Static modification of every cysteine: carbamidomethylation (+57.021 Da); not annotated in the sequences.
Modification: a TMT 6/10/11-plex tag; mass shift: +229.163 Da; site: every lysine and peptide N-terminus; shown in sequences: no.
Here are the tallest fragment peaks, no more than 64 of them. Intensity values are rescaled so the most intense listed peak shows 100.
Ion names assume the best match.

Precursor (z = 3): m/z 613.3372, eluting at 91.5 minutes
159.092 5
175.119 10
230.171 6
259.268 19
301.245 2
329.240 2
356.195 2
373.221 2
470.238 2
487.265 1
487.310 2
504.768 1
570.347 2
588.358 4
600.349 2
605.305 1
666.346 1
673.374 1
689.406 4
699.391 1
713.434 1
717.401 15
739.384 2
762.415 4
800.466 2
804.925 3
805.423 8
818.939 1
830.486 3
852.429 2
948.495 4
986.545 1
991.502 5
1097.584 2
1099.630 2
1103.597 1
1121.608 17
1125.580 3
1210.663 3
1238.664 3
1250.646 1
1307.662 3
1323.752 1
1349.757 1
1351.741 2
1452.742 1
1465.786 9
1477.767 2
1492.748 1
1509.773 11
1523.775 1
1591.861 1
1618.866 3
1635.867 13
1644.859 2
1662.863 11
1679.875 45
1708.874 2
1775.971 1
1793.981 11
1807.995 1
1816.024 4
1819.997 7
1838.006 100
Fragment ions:
m/z 175.119: y1 +R
m/z 373.221: y3 +PT
m/z 487.265: y4 +N
m/z 600.349: y5 +I
m/z 713.434: y6 +I
m/z 800.466: y7 +S
m/z 986.545: y8 +W
m/z 1099.630: y9 +I
m/z 1250.646: y10 +E[Cation:Na]
m/z 1452.742: y12 +TT
m/z 1509.773: y13 +G
m/z 329.240: b1 +V
m/z 487.310: b3 +GT
m/z 588.358: b4 +T
m/z 739.384: b5 +E[Cation:Na]
m/z 1125.580: b8 +IWS
m/z 1238.664: b9 +I
m/z 1351.741: b10 +I
m/z 1465.786: b11 +N
m/z 356.195: y3-NH3
m/z 470.238: y4-NH3
m/z 1492.748: y13-NH3
m/z 570.347: b4-H2O
m/z 301.245: a1
m/z 1097.584: a8
m/z 1210.663: a9
m/z 1323.752: a10
m/z 1838.006: parent
m/z 159.092: W immonium
m/z 230.171: intact tag
What it could be: {"VGTTEIWSIINPTR, carrying a sodium ion in place of a proton (+21.982 Da) at an undetermined site": "probable, 90%"}
Neutral mass: 1836.990 Da

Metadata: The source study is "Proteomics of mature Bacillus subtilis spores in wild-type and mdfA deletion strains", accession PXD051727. Taxonomy: Bacillus subtilis PY79. Sample details: strain: PY79; material: mature spores; extract: high pH reversed-phase peptide fraction; fraction: 7. The peptides result from digestion with trypsin. Instrument for these spectra: Orbitrap Fusion.